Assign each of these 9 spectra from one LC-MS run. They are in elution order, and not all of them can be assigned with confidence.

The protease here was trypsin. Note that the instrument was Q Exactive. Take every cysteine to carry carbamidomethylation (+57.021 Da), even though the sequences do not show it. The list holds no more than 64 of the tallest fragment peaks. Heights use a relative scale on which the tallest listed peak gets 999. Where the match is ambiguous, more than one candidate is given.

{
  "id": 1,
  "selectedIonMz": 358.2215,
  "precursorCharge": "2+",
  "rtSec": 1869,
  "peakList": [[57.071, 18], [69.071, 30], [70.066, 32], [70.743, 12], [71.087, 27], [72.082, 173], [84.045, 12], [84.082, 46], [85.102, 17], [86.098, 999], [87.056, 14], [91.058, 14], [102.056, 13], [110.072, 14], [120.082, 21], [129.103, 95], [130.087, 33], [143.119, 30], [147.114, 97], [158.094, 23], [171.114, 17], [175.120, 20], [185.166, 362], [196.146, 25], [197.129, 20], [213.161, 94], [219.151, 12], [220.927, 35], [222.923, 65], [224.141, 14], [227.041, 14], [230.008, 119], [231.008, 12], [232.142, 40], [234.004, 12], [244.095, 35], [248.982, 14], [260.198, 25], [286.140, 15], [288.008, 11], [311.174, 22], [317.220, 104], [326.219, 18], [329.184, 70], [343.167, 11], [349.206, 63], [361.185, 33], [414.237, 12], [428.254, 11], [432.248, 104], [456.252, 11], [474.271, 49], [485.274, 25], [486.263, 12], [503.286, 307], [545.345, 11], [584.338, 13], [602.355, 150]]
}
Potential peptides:
  IVGDALK (confidence 0.20)
  IVGDAIK (confidence 0.20)
Fragment annotation for the leading candidate: 72.082 is imm. V, 84.082 is imm. K-NH3, 86.098 is imm. L/I, 129.103 is y1-H2O, 130.087 is y1-NH3, 147.114 is y1, 185.166 is a2, 213.161 is b2, 244.095 is internal-GDA, 260.198 is y2, 428.254 is y4-H2O, 456.252 is b5, 485.274 is y5-H2O, 486.263 is y5-NH3, 503.286 is y5, 584.338 is y6-H2O, 602.355 is y6

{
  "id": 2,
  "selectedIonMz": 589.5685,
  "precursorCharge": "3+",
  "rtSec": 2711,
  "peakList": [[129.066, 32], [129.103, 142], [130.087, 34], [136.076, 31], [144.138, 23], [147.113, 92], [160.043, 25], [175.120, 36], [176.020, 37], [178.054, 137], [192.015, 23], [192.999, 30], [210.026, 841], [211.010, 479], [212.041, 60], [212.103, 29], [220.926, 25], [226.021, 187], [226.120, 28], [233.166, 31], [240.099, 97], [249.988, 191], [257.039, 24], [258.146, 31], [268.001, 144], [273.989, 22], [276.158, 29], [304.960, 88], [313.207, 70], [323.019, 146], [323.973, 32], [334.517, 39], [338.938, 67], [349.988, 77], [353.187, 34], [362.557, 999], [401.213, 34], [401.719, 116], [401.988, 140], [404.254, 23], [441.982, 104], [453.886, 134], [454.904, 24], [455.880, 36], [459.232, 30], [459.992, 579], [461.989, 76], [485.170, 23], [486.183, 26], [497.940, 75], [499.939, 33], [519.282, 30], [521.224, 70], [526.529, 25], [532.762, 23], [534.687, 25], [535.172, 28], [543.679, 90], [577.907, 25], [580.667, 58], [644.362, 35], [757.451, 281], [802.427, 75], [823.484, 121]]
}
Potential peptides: unidentified

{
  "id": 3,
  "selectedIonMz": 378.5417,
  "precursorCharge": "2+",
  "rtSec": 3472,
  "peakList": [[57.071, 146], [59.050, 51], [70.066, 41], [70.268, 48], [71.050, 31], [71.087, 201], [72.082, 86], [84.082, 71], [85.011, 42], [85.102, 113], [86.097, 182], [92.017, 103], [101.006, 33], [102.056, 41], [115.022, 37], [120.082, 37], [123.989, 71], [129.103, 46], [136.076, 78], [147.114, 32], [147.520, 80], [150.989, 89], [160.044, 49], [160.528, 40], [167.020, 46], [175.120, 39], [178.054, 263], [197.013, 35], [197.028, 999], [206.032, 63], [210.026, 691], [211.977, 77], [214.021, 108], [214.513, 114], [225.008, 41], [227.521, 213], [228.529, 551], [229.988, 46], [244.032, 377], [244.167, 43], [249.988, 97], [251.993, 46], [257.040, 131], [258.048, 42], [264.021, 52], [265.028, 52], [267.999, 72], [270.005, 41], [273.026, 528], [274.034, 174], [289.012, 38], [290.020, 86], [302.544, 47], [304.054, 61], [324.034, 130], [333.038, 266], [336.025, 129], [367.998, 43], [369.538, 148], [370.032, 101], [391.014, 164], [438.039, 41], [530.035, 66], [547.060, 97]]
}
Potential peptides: no confident match

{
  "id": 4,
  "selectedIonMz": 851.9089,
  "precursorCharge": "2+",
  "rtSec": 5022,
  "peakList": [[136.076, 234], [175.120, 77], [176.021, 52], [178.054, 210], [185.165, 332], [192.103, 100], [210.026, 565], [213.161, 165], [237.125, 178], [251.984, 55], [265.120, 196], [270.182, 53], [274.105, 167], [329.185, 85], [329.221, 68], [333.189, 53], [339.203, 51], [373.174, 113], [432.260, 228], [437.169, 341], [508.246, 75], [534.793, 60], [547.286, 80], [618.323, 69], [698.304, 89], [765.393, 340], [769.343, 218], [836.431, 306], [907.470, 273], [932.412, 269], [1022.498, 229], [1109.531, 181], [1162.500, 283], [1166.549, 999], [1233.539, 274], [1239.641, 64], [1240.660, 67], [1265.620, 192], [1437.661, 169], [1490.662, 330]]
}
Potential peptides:
  LVGSLATEYAYSDDAK (confidence 0.90)
Modifications: none
Calculated monoisotopic mass: 1701.8097 Da
Share of listed intensity explained: 30%
Cleavages seen: 7 of 15
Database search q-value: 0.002
Residues the ladder does not order: L1-V2, S4-L5, T7-E8, Y11-K16
Fragment annotation: 136.076 is imm. Y, 185.165 is a2, 213.161 is b2, 270.182 is b3, 329.185 is internal-GSLA, 339.203 is b4-H2O, 698.304 is y6, 769.343 is y7, 932.412 is y8, 1162.500 is y10, 1233.539 is y11, 1490.662 is y14
Probably mixed in: YTGDVGSDAAFADVSAR [z=2] - 175.120 is y1, 265.120 is b2, 333.189 is y3, 432.260 is y4, 437.169 is b4, 547.286 is y5, 618.323 is y6, 765.393 is y7, 836.431 is y8, 907.470 is y9, 1022.498 is y10, 1109.531 is y11, 1166.549 is y12, 1265.620 is y13

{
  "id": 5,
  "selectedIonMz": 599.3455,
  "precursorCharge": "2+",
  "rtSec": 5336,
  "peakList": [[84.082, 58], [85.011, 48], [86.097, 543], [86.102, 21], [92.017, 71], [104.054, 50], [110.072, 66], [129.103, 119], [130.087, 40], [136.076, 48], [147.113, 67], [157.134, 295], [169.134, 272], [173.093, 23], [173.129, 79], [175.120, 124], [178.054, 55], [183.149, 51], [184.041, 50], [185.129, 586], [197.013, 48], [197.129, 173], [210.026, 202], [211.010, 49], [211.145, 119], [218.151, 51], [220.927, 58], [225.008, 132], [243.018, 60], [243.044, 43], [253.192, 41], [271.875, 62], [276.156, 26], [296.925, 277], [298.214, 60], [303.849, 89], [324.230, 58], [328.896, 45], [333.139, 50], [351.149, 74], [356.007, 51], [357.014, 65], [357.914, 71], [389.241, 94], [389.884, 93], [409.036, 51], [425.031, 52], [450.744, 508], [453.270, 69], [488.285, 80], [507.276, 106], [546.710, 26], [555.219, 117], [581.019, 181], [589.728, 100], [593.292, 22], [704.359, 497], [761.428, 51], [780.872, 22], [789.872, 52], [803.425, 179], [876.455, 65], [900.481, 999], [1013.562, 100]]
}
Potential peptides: not identified

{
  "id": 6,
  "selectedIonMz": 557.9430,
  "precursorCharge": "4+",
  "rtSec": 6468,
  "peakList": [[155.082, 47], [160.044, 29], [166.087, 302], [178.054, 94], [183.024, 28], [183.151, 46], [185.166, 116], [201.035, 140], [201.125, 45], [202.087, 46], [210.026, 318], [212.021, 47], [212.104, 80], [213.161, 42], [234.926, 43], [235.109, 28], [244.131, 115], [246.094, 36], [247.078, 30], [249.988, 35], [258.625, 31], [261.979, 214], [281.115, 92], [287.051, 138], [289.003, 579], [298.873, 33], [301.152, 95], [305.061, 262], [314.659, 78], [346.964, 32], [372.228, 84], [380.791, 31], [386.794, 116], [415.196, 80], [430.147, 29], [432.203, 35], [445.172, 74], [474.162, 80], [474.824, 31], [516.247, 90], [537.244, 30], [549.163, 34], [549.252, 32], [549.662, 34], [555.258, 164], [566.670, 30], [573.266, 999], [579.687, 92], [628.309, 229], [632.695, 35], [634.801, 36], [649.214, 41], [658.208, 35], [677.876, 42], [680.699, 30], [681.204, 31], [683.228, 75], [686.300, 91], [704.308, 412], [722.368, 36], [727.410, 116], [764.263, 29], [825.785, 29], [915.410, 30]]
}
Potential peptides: unknown

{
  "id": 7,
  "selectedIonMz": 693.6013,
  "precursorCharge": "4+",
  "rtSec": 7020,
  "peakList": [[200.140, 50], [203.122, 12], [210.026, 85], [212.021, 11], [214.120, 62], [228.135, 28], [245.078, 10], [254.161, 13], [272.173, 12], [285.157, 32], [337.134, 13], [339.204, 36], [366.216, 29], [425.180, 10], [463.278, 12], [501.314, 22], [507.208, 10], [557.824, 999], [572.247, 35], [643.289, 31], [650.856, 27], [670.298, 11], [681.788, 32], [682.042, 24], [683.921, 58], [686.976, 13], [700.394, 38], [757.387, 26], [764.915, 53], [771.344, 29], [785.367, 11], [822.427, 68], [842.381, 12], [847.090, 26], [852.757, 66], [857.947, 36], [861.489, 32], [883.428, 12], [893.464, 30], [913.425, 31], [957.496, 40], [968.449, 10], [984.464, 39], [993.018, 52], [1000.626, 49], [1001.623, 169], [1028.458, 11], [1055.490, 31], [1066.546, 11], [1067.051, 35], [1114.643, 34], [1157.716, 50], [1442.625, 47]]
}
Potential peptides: no peptide assigned

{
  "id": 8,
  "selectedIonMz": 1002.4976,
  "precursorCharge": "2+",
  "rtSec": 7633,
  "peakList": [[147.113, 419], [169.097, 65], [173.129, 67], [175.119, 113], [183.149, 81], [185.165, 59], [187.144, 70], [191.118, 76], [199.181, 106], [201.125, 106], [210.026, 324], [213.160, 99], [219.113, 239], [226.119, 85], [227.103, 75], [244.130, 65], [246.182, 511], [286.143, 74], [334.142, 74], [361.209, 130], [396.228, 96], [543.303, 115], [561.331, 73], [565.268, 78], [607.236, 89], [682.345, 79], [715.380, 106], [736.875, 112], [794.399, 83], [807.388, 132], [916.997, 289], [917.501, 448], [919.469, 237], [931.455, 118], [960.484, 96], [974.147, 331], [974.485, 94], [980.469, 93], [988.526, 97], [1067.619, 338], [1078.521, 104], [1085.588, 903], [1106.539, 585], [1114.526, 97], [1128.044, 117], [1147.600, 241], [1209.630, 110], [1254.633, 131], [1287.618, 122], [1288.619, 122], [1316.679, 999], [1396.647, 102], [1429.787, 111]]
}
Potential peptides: unassigned

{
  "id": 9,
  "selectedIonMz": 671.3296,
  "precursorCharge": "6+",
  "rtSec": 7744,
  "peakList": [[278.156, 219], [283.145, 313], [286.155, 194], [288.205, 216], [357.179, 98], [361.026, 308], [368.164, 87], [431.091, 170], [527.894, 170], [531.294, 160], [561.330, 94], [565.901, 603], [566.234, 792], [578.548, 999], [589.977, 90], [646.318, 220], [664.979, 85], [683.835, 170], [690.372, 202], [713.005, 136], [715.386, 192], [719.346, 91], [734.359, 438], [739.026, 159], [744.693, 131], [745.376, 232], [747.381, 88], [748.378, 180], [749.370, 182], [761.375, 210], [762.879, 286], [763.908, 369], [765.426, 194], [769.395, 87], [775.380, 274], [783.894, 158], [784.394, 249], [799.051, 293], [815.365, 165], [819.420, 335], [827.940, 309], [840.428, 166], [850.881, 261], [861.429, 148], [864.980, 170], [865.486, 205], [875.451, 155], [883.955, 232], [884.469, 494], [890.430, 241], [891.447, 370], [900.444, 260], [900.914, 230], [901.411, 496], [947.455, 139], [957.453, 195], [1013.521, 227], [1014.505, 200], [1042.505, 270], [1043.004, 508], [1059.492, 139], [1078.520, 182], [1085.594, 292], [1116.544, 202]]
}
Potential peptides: unidentified